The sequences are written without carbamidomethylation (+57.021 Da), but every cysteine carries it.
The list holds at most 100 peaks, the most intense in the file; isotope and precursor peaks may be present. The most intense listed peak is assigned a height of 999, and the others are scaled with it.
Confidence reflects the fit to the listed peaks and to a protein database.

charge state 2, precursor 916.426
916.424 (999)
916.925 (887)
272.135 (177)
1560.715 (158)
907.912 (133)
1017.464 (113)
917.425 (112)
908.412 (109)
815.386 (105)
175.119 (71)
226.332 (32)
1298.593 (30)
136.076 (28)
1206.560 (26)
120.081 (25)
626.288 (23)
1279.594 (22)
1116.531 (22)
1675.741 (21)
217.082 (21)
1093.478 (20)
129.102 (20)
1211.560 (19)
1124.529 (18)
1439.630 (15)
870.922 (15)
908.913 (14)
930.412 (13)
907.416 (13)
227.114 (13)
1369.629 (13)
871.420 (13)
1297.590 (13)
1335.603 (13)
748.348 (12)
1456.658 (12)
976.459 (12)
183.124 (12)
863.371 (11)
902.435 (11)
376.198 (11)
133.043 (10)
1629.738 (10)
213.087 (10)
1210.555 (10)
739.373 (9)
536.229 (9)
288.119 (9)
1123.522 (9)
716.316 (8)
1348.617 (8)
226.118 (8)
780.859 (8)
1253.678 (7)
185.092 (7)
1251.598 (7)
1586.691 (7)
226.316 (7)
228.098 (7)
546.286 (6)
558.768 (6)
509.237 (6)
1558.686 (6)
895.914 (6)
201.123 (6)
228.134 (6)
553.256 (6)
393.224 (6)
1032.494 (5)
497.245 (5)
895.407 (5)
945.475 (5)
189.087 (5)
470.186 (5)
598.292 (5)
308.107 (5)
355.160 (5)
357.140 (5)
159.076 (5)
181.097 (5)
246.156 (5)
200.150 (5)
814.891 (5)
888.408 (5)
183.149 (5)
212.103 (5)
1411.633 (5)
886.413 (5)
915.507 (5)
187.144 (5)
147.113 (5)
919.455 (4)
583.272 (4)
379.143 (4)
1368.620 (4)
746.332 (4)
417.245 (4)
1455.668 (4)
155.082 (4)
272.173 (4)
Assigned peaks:
ion	m/z
y1	175.119
y2	246.156
y3	393.224
y4	553.256
y5	716.316
y6	815.386
y7	930.412
y8	1093.478
y9	1206.560
y10	1335.603
y12	1560.715
y12++	780.859
y13	1675.741
b2	272.135
b4	497.245
b5	626.288
b6	739.373
b7	902.435
b8	1017.464
b8++	509.237
b9	1116.531
b9++	558.768
b10	1279.594
b11	1439.630
b12	1586.691
y3-NH3	376.198
y4-NH3	536.229
a5	598.292
a10	1251.598
a11	1411.633
precursor-H2O++	907.416
precursor-NH3++	907.912
precursor++	916.424
DP-CO internal	185.092
DP internal	213.087
PQ internal	226.118
CF internal	308.107
PQE internal	355.160
CFA internal	379.143
DPQE internal	470.186
PQELYD internal	746.332
Imm-F	120.081
Imm-C(cam)	133.043
Imm-Y	136.076
precursor-NH3++ isotope	908.412
precursor-NH3++ 2nd isotope	908.913
precursor++ isotope	916.925
precursor++ 2nd isotope	917.425
Proposed peptides:
* RDPQELYDVYCFAR [confident, 99%]
Modified residues: only the fixed ones | Intensity explained: 88% | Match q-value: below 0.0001 | Source protein: Neurocan core protein (Ncan, P55067) | Location: 242-255 | Species: Rattus norvegicus | Observed mass: 1830.837 Da | Stretches of unproven order: P3-Q4
Further peaks fit a co-eluting peptide: TDASSASSFLDSDELER, 2+, precursor 915.41. Ions: b2 217.082, b3 288.119, y3 417.245, y4 546.286, y6 748.348, y7 863.371, y8 976.459, y9 1123.522, y10 1210.555, y11 1297.590, y12 1368.620, y13 1455.668

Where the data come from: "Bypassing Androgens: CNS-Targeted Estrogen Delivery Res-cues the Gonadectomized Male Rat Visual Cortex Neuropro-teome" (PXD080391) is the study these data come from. Sample: Rattus norvegicus. Visual cortex homogenized in 8 M urea, reduced, alkylated, trypsin digested, C18 cleanup; nanoLC on PepMap Neo C18 with Orbitrap Exploris 480, positive mode, DDA (90 min gradient) and DIA (60 min, variable 8 m/z windows). Recorded for this sample: strain: Brown Norway; material: visual cortex; treatment: orchiectomy. Peptides were produced with trypsin as the protease. Data were collected on Orbitrap Exploris 480.